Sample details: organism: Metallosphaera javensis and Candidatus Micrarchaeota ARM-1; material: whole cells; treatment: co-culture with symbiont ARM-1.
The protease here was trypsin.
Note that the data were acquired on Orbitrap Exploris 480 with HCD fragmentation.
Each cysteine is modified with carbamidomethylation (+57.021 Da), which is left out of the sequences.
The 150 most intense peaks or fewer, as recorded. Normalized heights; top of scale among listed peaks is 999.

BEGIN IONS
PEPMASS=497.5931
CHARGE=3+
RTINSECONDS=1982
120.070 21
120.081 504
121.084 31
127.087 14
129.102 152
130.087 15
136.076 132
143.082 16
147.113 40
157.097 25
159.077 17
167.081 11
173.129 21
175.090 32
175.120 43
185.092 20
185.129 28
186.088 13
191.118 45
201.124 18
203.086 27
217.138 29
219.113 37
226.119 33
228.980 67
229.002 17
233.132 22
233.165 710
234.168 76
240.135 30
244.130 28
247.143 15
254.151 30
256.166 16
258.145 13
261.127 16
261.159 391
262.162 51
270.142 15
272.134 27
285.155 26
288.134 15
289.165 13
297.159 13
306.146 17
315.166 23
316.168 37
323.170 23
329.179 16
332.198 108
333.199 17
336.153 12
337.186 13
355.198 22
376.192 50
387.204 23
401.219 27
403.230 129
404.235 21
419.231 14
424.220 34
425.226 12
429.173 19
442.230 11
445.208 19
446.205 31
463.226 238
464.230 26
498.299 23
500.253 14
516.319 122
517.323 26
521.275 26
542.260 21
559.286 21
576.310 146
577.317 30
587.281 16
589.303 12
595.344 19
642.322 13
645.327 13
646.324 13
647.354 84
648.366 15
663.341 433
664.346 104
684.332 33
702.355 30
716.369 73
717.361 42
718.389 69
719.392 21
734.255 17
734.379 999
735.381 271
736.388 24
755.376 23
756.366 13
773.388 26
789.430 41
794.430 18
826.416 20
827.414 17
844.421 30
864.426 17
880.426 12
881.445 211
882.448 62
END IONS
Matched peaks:
129.102,y1-H2O
130.087,y1-NH3
136.076,immonium Y
147.113,y1
240.135,b2-H2O
244.130,y2-NH3
256.166,int. LAA
258.145,b2
261.159,y2
262.162,y2 isotope
270.142,b5^2+
306.146,int. YAA
315.166,y3-NH3
316.168,int. AML
337.186,b3-H2O
355.198,b3
387.204,int. AAML
403.230,y4
404.235,y4 isotope
424.220,b4-H2O
425.226,b4-H2O isotope
442.230,b4
445.208,int. PSPY
516.319,y5
517.323,y5 isotope
521.275,b5-H2O
587.281,int. PSPYAA
647.354,y6
684.332,b6-H2O
718.389,y7
719.392,y7 isotope
755.376,b7-H2O
773.388,b7
789.430,y8
826.416,b8-H2O
827.414,b8-H2O isotope
844.421,b8
Peptide call: EKPSPYAAMLAANK, probability 99%
Calculated mass: 1489.7599 Da; Precursor mass error: -1.6 ppm; Intensity explained: 25%; Stretches of unproven order: E1-K2